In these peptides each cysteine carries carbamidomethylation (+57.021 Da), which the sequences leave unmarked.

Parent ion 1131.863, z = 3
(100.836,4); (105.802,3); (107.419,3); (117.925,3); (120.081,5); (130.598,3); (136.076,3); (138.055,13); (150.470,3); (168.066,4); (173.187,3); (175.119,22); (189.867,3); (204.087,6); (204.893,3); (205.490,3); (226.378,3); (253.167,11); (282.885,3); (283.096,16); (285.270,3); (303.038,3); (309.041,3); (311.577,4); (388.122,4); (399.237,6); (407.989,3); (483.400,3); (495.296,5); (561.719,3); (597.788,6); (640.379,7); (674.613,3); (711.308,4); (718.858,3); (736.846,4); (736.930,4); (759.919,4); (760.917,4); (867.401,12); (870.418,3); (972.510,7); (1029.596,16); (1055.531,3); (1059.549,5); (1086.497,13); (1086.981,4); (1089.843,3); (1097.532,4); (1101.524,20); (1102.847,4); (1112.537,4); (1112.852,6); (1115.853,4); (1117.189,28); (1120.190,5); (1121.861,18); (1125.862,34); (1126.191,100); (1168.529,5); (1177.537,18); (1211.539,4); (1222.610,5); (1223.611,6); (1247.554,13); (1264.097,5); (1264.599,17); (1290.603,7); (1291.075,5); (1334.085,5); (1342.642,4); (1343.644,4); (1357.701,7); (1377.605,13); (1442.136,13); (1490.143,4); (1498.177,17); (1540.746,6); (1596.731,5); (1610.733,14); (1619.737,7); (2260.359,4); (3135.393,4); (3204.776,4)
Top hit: (+42.01)-SLRLQSSSASYGGGFGGGSCQLGGGRGVSTCSTR
Estimated confidence: 0.90
Not ruled out: none in contention
Modified residues: acetylation on the N-terminus; Chemical formula: C136H221N47O51S2; From protein: Keratin, type I cytoskeletal 13 (KRT13, P13646); Residues: 2-35; Species: Homo sapiens; Observed mass: 3392.567 Da
Fragment assignments: imm F = 120.081, imm Y = 136.076, y1 = 175.119, b3 = 399.237, b4-NH3 = 495.296, y12^2+ = 597.788, b5 = 640.379, y6 = 711.308, y8 = 867.401, b9 = 972.510, b10 = 1059.549, y23^2+ = 1086.497, prec-H2O^3+ = 1125.862, prec-NH3^3+ = 1126.191, y12-NH3 = 1177.537, y25^2+ = 1211.539, b11 = 1222.610, b11 13C = 1223.611, b26^2+ = 1264.097, y28^2+ = 1334.085, y29^2+ = 1377.605, y31^2+ = 1498.177, b15 = 1540.746

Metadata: Sample origin: Homo sapiens. Recorded for this sample: material: stimulated saliva; extract: LysC and trypsin digest; method: nano-LC C18 reversed phase, Q Exactive HF, top12 DDA HCD. Cleavage enzyme: trypsin. Peptide fragmentation: HCD.